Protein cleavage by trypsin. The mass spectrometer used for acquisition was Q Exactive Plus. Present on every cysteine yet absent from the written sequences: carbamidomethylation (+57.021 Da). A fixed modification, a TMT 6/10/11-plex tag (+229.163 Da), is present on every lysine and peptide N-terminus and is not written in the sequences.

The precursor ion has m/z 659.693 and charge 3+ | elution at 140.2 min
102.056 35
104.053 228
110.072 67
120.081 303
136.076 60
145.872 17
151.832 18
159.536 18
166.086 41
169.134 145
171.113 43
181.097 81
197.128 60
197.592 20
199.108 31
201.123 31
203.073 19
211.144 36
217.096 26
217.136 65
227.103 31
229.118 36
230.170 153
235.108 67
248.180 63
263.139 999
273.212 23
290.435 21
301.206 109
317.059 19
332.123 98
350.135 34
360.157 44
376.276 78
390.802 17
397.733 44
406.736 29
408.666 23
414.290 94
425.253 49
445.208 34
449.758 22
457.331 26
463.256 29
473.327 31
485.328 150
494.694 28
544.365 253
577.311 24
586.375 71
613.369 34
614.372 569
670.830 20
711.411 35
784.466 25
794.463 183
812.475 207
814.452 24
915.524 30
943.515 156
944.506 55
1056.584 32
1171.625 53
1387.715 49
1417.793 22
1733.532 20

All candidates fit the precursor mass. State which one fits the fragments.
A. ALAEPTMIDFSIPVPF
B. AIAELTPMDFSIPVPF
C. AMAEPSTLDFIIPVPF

ALAEPTMIDFSIPVPF, choice A.

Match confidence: confident
What each peak is: 102.056 Imm-E | 104.053 Imm-M | 120.081 Imm-F | 166.086 y1 | 169.134 internal PV-CO | 171.113 internal PT-CO | 181.097 internal PT-H2O | 197.128 internal PV | 199.108 internal PT | 201.123 internal SI | 211.144 internal IP | 217.096 internal FS-H2O | 227.103 internal EP | 229.118 internal ID | 230.170 intact tag | 235.108 internal FS | 263.139 y2 | 273.212 a1 | 301.206 b1 | 332.123 internal DFS-H2O | 350.135 internal DFS | 360.157 internal MID | 414.290 b2 | 457.331 a3 | 485.328 b3 | 586.375 a4 | 614.372 b4 | 711.411 b5 | 794.463 b6-H2O | 812.475 b6 | 943.515 b7 | 1056.584 b8 | 1171.625 b9 | 1387.715 b11-H2O